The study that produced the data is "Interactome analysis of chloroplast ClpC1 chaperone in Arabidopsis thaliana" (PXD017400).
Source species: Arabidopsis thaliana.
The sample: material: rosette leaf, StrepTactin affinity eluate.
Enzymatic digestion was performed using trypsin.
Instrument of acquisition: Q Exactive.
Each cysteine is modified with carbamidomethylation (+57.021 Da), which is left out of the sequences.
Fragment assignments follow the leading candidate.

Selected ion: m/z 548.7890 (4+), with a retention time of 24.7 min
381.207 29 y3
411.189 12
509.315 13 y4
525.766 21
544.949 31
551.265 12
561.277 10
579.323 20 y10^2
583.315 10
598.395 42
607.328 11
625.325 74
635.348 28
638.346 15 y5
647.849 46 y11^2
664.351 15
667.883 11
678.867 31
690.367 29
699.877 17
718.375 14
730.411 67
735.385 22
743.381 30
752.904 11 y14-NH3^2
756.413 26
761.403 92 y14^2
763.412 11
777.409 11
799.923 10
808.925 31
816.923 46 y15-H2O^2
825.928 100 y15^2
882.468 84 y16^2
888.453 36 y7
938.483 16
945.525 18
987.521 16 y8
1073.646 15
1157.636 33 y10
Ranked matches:
1. TGAAQIEGGIHGLVSYEKKSF | 0.99
Mods: none
Chemical formula: C98H154N26O31
Calculated monoisotopic mass: 2191.1273 Da
Error: -0.2 ppm
Bond coverage: 10 of 20
Observed mass: 2191.127 Da